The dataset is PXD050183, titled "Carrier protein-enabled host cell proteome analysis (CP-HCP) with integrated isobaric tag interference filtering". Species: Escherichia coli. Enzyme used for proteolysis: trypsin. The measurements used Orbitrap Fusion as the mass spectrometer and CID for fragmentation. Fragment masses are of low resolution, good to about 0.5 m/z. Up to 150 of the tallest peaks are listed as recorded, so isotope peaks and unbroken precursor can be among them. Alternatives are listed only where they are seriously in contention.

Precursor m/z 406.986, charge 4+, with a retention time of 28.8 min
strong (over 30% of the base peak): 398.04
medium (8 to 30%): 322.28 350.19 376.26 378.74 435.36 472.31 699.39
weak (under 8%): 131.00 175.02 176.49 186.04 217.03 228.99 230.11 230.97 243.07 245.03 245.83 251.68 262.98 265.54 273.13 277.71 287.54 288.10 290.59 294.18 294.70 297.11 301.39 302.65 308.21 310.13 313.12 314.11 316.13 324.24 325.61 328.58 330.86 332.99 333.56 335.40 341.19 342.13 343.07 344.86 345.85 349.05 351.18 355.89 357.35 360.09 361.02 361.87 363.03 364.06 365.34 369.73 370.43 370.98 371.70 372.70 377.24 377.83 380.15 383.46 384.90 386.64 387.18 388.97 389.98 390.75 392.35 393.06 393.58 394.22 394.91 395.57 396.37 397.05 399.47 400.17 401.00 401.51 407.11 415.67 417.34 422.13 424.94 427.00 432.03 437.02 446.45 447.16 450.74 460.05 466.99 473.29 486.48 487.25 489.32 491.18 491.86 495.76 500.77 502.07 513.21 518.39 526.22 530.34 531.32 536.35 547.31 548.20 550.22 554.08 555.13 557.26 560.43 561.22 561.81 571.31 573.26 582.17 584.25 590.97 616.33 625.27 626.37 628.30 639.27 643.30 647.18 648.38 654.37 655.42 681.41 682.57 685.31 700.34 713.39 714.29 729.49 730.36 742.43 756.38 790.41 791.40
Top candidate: (+229.16)-YHLLPFAHELR
Match probability: 99%
Other candidates: -
PTMs: a TMT 6/10/11-plex tag on the N-terminus | Monoisotopic mass: 1623.9088 Da | Matched intensity: 32% | Cleavages seen: 4 of 10 | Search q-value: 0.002 | Source protein: Trehalose-6-phosphate synthase (otsA, Q8XCE7) | Residues: 132-142 | Measured neutral mass: 1623.915 Da
Annotation: 322.28: b3++, 378.74: b4++, 398.04: b8-H2O+++, 417.34: y3, 435.36: y7++, 530.34: b2, 643.30: b3, 756.38: b4